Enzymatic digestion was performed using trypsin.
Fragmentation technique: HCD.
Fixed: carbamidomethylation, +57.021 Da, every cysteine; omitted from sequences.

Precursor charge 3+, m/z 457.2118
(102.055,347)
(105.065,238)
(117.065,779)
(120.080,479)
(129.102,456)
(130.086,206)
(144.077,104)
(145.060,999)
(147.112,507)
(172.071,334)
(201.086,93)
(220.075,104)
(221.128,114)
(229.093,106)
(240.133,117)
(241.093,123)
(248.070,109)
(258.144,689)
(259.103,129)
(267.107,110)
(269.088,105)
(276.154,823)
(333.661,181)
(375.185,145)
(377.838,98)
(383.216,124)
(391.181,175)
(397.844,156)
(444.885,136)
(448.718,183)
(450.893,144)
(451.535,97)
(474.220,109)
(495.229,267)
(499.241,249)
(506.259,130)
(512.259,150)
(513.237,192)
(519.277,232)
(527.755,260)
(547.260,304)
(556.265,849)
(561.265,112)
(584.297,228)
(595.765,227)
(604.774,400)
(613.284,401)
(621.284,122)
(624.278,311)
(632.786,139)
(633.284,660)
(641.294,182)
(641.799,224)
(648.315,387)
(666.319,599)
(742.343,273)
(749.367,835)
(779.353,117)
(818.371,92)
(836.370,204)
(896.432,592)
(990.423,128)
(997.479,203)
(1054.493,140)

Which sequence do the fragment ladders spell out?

Precursor: m/z 457.2118; charge: 3+; neutral mass: 1368.614 Da.

Here is the y series, read from the C-terminus and starting from water plus a proton (19.018):
y1 147.112: +128.094 = K
y2 276.154: +129.042 = E
y3 391.181: +115.027 = D
y4 519.277: +128.096 = K
y5 648.315: +129.038 = E
y6 749.367: +101.052 = T
y7 896.432: +147.065 = F
y8 997.479: +101.047 = T
y9 1054.493: +57.014 = G
The last y ion falls 315.13 short of MH+, which corresponds to maybe E + W; order not shown

b-ion ladder, read starting at the N-terminus, from a single proton (1.007):
b2 145.060: +144.053 = maybe G + S; order not shown
b3 259.103: +114.043 = N

Joining the ladders at b 259.103 and y 1054.493: 57.03 = G

Reading, N- to C-terminus: [144.053 Da]NGGTFTEKDEK (unresolved stretches are given as masses).

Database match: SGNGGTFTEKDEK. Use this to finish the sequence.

144.053: SG, 144.053 by calculation
The peptide's calculated mass is 1368.616 Da.

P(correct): 99%
What each peak is: Imm-E 102.055; a2 117.065; Imm-F 120.080; y1-18 129.102; y1-17 130.086; int(GN-28) 144.077; b2 145.060; y1 147.112; int(GN) 172.071; int(GNG) 229.093; b3-18 241.093; y2-18 258.144; b3 259.103; y2 276.154; y6^2+ 375.185; y3 391.181; y7^2+ 448.718; precursor-17^3+ 451.535; int(TEKD) 474.220; y8^2+ 499.241; int(FTEK) 506.259; y4 519.277; y9^2+ 527.755; y10-18^2+ 547.260; y10^2+ 556.265; y11-17^2+ 604.774; y11^2+ 613.284; y12-18^2+ 632.786; y12-17^2+ 633.284; y12^2+ 641.799; y5 648.315; y6 749.367; y7 896.432; y8 997.479; y9 1054.493